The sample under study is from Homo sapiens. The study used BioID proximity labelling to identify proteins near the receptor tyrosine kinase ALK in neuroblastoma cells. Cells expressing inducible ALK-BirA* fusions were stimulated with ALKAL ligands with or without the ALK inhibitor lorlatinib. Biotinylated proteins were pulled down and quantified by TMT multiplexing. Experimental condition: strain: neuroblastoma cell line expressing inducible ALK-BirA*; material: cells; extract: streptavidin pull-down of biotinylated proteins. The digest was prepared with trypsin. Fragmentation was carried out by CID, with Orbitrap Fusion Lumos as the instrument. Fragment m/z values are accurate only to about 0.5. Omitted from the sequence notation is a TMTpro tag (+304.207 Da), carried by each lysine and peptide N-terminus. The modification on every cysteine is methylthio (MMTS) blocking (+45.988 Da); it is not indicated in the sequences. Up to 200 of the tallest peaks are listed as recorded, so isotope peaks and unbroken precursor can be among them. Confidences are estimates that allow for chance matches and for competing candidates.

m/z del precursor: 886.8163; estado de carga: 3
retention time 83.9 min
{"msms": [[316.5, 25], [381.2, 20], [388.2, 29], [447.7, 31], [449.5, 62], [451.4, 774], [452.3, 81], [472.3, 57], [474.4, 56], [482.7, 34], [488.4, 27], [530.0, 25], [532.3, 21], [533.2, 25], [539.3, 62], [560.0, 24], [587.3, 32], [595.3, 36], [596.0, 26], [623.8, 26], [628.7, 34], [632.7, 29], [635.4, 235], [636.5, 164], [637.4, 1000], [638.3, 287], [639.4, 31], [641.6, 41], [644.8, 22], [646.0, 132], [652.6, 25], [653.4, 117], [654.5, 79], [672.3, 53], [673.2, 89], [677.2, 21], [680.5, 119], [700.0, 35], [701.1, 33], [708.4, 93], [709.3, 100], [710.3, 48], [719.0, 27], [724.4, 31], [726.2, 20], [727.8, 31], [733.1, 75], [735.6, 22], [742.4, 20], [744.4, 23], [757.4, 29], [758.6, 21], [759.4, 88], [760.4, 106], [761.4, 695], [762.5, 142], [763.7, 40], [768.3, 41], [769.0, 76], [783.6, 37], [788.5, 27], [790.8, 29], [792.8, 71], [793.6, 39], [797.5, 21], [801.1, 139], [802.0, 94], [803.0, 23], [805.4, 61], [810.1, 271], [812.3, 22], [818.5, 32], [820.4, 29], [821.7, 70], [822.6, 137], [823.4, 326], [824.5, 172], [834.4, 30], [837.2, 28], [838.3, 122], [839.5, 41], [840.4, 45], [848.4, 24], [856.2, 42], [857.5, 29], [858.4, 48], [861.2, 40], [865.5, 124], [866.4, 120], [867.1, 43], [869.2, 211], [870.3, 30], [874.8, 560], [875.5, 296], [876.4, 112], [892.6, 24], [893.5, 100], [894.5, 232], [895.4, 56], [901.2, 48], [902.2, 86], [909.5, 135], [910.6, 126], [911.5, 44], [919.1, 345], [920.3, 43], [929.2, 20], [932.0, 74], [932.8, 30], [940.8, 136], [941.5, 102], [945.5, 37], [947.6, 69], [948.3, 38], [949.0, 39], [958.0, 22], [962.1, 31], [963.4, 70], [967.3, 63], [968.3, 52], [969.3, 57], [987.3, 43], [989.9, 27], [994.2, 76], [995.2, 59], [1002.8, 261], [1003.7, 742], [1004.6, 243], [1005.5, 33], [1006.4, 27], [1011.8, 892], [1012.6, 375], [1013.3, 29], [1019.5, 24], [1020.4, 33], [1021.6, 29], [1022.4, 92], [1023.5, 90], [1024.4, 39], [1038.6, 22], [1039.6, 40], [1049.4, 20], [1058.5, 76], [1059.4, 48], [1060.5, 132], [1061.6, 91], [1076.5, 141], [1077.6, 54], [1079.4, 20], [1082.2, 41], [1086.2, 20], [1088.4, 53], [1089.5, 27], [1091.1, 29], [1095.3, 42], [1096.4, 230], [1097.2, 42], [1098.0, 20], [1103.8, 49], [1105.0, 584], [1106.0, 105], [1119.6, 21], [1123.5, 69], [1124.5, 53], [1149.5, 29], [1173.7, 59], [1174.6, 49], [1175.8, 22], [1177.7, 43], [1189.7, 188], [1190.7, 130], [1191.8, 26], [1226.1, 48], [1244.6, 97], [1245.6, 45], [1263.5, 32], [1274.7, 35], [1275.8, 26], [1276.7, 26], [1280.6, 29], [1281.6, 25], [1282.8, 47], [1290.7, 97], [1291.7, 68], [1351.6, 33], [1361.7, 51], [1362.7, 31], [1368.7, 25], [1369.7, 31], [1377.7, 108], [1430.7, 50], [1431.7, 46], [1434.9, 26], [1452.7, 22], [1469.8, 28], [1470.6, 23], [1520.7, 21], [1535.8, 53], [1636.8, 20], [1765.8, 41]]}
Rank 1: INTQW[Oxidation]LLTSGTTEANAWK 60% / anything else 40%
Annotated peaks: 451.4: y1, 452.3: y1 isotope, 532.3: b2, 637.4: y2, 638.3: y2 isotope, 646.0: b8²⁺, 680.5: b9-H2O²⁺, 708.4: y3, 759.4: b11-H2O²⁺, 761.4: b4, 762.5: b4 isotope, 810.1: b12-H2O²⁺, 822.6: y4, 874.8: b13-H2O²⁺, 875.5: y5-H2O, 876.4: y5-H2O isotope, 893.5: y5, 919.1: b14²⁺, 945.5: b5-H2O, 1002.8: b16-H2O²⁺, 1011.8: b16²⁺, 1022.4: y6, 1076.5: b6, 1077.6: b6 isotope, 1105.0: b17²⁺, 1123.5: y7, 1124.5: y7 isotope, 1189.7: b7, 1190.7: b7 isotope, 1290.7: b8, 1291.7: b8 isotope, 1368.7: y10, 1377.7: b9, 1434.9: b10, 1469.8: y11, 1470.6: y11 isotope, 1535.8: b11, 1636.8: b12